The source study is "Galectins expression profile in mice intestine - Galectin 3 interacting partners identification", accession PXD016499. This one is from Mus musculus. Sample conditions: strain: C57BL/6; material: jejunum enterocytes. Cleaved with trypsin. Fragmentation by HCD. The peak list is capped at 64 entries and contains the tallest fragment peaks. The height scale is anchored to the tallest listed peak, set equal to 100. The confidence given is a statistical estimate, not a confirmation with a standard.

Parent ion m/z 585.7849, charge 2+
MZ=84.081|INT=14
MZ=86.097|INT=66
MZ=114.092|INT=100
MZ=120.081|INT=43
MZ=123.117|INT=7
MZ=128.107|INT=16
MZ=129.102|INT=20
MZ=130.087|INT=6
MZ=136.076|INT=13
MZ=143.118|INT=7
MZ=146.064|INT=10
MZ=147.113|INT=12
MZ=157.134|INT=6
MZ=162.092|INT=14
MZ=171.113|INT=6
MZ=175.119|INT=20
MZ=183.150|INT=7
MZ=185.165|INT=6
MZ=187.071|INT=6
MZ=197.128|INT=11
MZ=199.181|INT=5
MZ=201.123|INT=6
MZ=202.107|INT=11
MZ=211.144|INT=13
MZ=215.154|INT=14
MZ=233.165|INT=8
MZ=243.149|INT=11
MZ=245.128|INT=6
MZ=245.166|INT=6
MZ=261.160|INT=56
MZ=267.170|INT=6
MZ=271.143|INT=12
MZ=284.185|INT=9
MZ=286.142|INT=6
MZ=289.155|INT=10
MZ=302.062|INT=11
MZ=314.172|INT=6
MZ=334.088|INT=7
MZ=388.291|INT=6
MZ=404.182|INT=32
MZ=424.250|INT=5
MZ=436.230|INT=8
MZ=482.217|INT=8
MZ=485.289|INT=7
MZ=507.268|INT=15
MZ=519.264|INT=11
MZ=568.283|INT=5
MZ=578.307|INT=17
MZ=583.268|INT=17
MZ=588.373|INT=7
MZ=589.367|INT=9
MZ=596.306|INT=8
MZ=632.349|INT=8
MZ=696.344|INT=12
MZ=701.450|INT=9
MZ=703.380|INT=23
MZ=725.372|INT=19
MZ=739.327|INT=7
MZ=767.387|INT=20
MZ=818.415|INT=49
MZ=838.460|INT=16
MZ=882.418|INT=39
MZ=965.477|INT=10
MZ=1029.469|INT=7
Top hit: [Acetyl]-VFDAIM[Oxidation]NFR
Conf.: 85%
Theoretical neutral mass: 1169.5539 Da
Precursor mass error: +1.1 ppm
Explained intensity: 53%
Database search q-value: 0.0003
Protein: Elongation factor 2 (Eef2, P58252)
Organism: Mus musculus
Measured neutral mass: 1169.555 Da
Stretches of unproven order: V1-F2, N7-F8
Interpreted peaks:
m/z 86.097: immonium L/I
m/z 114.092: a1
m/z 120.081: immonium F
m/z 175.119: y1
m/z 187.071: int DA
m/z 261.160: a2
m/z 271.143: b2-H2O
m/z 289.155: b2
m/z 404.182: b3
m/z 436.230: y3
m/z 519.264: y4-CH4SO
m/z 583.268: y4
m/z 632.349: y5-CH4SO
m/z 696.344: y5
m/z 767.387: y6
m/z 818.415: y7-CH4SO
m/z 882.418: y7